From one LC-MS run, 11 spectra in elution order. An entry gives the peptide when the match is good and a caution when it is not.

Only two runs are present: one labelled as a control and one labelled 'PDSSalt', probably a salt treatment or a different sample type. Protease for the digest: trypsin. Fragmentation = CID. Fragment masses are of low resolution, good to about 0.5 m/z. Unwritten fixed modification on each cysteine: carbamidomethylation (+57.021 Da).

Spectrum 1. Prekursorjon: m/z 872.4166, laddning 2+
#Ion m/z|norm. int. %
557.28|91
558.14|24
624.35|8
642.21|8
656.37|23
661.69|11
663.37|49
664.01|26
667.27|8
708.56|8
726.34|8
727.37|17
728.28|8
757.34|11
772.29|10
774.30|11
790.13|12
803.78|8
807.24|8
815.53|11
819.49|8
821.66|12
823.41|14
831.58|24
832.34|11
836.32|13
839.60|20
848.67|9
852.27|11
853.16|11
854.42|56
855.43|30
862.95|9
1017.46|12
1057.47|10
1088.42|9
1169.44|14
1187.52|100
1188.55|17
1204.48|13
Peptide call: VMGAAADASDGAAVPANAGK (very likely, 90%)
Modifications: none; Calculated monoisotopic mass: 1742.8257 Da; Intensity explained: 50%; Observed mass: 1742.819 Da
Matched peaks: 557.28 y6; 558.14 y6 M+1; 656.37 y7; 727.37 y8; 728.28 y8 M+1; 757.34 y18++ or b9-NH3; 774.30 b9; 855.43 y10; 1017.46 b12; 1057.47 y12; 1088.42 b13; 1169.44 b14-H2O; 1187.52 b14; 1188.55 b14 M+1

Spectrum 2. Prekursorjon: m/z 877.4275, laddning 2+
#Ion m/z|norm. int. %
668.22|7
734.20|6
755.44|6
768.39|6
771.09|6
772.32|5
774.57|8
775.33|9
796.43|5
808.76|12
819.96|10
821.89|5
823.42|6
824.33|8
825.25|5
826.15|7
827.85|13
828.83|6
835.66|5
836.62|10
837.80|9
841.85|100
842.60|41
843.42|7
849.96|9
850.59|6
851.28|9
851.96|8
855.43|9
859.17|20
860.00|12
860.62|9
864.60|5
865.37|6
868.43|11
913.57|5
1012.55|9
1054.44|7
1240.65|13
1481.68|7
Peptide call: TPAQGAEDASASPWPLR (very likely, 90%)
Modifications: none; Calculated monoisotopic mass: 1752.8431 Da; Intensity explained: 11%; Observed mass: 1752.840 Da
Matched peaks: 668.22 y5; 755.44 y6; 823.42 b9-H2O; 824.33 b9-NH3; 825.25 b9-NH3 M+1; 826.15 y7; 868.43 parent-H2O++

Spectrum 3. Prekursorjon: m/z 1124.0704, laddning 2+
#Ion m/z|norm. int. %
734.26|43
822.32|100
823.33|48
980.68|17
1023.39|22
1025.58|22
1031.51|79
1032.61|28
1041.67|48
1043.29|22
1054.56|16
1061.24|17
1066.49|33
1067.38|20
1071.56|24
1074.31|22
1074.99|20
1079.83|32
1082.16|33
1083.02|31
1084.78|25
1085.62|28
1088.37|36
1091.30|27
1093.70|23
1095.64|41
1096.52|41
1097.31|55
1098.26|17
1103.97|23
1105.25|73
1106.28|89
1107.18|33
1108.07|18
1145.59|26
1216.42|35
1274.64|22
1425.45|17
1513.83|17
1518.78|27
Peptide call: LLNFQLSNTANPSLGSASEAGR (very likely, 90%)
Modifications: none; Calculated monoisotopic mass: 2246.1291 Da; Intensity explained: 19%; Observed mass: 2246.126 Da
Matched peaks: 734.26 y8; 1031.51 y11 or b9; 1085.62 b10-NH3; 1145.59 y12; 1216.42 y13; 1513.83 b14; 1518.78 y16

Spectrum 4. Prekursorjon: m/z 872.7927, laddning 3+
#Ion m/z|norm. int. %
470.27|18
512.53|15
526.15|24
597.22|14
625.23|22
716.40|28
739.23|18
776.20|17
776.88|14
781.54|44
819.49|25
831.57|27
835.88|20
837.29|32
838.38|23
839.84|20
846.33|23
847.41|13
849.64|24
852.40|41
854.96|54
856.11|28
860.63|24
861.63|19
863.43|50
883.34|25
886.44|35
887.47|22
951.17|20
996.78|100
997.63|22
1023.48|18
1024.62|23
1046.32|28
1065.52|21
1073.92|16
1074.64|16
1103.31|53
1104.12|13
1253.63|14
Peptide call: (pyro)-QYHNVNINVAVQTEHGLFVPVVR (near certain, 99%)
Modifications: cyclisation to pyroglutamate on the N-terminus; Calculated monoisotopic mass: 2615.3609 Da; Intensity explained: 58%; Observed mass: 2615.356 Da
Matched peaks: 470.27 y4; 526.15 b4; 597.22 a5; 625.23 b5; 716.40 y6; 739.23 b6; 776.88 y14++; 781.54 y21+++; 835.88 y22+++; 852.40 b7; 883.34 y16++; 886.44 y8; 887.47 y8 M+1; 951.17 b17++; 996.78 y18++; 1023.48 y9; 1024.62 b18++; 1046.32 y19++; 1065.52 b9; 1073.92 b19++; 1103.31 y20++; 1253.63 y11

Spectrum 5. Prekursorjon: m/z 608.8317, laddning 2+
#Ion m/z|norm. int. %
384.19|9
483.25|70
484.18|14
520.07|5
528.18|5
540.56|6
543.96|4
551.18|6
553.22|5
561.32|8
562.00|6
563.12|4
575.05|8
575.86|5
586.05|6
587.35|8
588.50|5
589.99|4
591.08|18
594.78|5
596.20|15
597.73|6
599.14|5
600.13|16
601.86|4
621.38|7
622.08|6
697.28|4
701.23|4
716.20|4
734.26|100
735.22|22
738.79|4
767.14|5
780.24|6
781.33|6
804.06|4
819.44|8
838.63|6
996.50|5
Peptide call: AVAAAVLPFGVDS (very likely, 90%)
Modifications: none; Calculated monoisotopic mass: 1215.6499 Da; Intensity explained: 54%; Observed mass: 1215.649 Da
Matched peaks: 384.19 b5; 483.25 b6; 484.18 b6 M+1; 596.20 b7; 734.26 y7; 735.22 y7 M+1; 996.50 b11

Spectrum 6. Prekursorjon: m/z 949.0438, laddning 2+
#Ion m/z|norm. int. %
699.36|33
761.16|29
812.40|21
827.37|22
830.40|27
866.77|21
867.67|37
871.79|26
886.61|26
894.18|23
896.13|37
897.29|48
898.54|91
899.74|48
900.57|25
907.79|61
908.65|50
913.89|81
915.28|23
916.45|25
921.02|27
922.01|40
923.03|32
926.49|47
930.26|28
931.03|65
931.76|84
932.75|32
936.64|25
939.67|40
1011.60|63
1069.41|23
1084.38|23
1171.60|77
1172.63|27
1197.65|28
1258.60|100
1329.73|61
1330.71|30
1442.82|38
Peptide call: VNQLLASCPIEVLTLVK (very likely, 90%)
Modifications: only the fixed ones; Calculated monoisotopic mass: 1896.0754 Da; Intensity explained: 27%; Observed mass: 1896.073 Da
Matched peaks: 939.67 parent-H2O++; 1011.60 y9; 1171.60 y10; 1172.63 y10 M+1; 1258.60 y11; 1329.73 y12; 1330.71 y12 M+1; 1442.82 y13

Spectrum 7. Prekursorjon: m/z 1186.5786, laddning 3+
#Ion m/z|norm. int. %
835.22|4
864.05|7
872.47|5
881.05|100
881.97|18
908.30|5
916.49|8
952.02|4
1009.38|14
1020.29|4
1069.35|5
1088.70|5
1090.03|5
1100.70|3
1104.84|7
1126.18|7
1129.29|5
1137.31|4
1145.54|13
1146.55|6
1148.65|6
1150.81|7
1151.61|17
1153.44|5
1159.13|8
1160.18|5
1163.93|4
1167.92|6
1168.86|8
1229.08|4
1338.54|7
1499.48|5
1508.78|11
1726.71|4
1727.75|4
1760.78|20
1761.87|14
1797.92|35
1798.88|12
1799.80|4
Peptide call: AASAIEPFALEQLEANAAPPEVSELTSADVMEEK (toss-up, 60%)
Observed mass: 3556.714 Da
Matched peaks: 864.05 b17++; 881.05 y16++; 908.30 y8; 916.49 y17++; 952.02 y18++; 1009.38 y9; 1145.54 b23-H2O++ or b23-NH3++; 1338.54 y12; 1726.71 b17; 1727.75 b17 M+1; 1760.78 y16; 1761.87 y16 M+1; 1797.92 b18; 1798.88 b18 M+1

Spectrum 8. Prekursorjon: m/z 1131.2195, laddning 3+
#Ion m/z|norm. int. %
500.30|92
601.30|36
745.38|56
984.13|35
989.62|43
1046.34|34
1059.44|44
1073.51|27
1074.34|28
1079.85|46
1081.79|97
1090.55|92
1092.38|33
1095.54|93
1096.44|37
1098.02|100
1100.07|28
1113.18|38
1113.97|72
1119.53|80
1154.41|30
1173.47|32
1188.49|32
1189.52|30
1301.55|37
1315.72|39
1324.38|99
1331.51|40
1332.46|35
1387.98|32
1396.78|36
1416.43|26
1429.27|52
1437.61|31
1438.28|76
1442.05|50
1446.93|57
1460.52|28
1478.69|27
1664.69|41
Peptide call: VPFEFYGTNYIFSVNQALLEGQEGSTPLDR (very likely, 90%)
Modifications: none; Calculated monoisotopic mass: 3390.6408 Da; Intensity explained: 39%; Observed mass: 3390.637 Da
Matched peaks: 500.30 y4; 601.30 y5; 745.38 y7; 989.62 b17++; 1046.34 b18++; 1059.44 y10; 1188.49 y11; 1189.52 y11 M+1; 1301.55 y12; 1324.38 b23++; 1331.51 b11; 1332.46 b11 M+1; 1437.61 b26-H2O++; 1446.93 b26++; 1460.52 y26++ or b12-H2O; 1478.69 b12; 1664.69 b14

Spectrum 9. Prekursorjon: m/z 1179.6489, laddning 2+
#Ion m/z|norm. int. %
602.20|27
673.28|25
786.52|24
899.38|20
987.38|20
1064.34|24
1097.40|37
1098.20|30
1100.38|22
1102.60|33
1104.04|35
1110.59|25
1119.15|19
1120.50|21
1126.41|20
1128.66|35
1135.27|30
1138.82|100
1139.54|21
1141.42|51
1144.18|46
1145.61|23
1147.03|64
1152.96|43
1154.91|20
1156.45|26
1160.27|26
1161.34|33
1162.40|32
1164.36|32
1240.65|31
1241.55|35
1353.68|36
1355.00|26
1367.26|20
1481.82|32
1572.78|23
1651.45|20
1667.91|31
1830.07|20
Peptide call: TIVSQYGQQILDLLLAETQPK (very likely, 90%)
Modifications: none; Calculated monoisotopic mass: 2357.2842 Da; Intensity explained: 27%; Observed mass: 2357.283 Da
Matched peaks: 602.20 y5; 673.28 y6; 786.52 y7; 899.38 y8; 987.38 b9-H2O; 1100.38 b10-H2O; 1110.59 y10-NH3; 1240.65 y11; 1353.68 y12; 1481.82 y13; 1572.78 b14; 1667.91 b15-H2O; 1830.07 y16

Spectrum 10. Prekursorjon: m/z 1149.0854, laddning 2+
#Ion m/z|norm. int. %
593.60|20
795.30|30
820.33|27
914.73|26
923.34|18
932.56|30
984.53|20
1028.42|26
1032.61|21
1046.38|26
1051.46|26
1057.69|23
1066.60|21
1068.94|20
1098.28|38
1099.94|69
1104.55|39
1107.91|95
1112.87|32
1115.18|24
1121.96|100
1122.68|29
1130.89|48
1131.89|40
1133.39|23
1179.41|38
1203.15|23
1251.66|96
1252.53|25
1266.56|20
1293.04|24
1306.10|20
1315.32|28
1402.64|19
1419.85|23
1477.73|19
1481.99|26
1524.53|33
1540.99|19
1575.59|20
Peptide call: ETDFIDVLLSIQQEYNLTR (very likely, 90%)
Modifications: none; Calculated monoisotopic mass: 2296.1587 Da; Intensity explained: 24%; Observed mass: 2296.156 Da
Matched peaks: 795.30 y6; 820.33 b7; 923.34 y7; 1028.42 b9-H2O; 1046.38 b9; 1051.46 y8; 1133.39 b10; 1251.66 y10; 1252.53 y10 M+1; 1477.73 y12

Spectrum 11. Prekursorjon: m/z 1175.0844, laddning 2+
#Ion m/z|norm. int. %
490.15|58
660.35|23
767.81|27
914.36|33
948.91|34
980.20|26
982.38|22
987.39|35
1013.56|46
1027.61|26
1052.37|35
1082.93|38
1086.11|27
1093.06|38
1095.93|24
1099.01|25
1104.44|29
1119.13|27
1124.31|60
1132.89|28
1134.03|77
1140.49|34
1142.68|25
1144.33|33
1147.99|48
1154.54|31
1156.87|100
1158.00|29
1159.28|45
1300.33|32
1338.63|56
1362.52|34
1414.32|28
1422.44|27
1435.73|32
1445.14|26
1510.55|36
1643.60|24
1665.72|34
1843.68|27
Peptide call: GVDLDALLDM(ox)SSEDLVGLFPAR (toss-up, 60%)
Observed mass: 2348.154 Da
Matched peaks: 490.15 y4; 660.35 y6; 767.81 y14-H2O++; 987.39 y9; 1362.52 b13; 1665.72 y15